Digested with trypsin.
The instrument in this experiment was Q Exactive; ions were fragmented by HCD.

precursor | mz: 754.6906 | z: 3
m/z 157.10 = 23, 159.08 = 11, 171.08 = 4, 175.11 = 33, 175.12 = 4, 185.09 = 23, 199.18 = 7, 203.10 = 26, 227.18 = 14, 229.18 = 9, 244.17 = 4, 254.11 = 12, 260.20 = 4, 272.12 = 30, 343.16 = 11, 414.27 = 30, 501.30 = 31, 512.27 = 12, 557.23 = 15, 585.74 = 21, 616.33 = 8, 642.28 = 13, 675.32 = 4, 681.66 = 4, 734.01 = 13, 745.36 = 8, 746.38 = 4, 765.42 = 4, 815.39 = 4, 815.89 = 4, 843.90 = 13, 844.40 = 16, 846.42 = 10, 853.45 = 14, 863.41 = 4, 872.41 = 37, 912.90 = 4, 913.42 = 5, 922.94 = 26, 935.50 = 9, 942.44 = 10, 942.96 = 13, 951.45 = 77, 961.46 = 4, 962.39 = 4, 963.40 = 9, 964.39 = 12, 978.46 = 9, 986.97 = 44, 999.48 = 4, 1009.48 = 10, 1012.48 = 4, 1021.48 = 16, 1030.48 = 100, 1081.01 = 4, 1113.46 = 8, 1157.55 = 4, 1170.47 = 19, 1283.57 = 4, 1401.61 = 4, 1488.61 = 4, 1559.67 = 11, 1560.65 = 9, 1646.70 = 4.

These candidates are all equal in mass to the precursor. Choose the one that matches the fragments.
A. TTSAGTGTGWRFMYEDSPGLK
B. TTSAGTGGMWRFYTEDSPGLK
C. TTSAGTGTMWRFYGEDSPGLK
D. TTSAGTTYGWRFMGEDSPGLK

Chosen: B (TTSAGTGGMWRFYTEDSPGLK). Matched b and y ions: 14 for A, 17 for B, 14 for C and 13 for D.

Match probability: 99%
Fragment matches: [(260.20, "y(2) +LK"), (414.27, "y(4) +PG"), (501.30, "y(5) +S"), (616.33, "y(6) +D"), (745.36, "y(7) +E"), (846.42, "y(8) +T"), (1009.48, "y(9) +Y"), (815.39, "y(13)^2"), (843.90, "y(14)^2 +G"), (872.41, "y(15)^2 +G"), (922.94, "y(16)^2 +T"), (951.45, "y(17)^2 +G"), (986.97, "y(18)^2 +A"), (1030.48, "y(19)^2 +S"), (1081.01, "y(20)^2 +T"), (203.10, "b(2) +TT"), (1646.70, "b(15)"), (863.41, "y(15)-H2O^2"), (942.44, "y(17)-H2O^2"), (978.46, "y(18)-NH3^2"), (1021.48, "y(19)-H2O^2"), (185.09, "b(2)-H2O"), (272.12, "b(3)-H2O"), (343.16, "b(4)-H2O"), (175.11, "a(2)"), (159.08, "int(SA)"), (815.89, "y(13)^2 M+1"), (844.40, "y(14)^2 M+1")]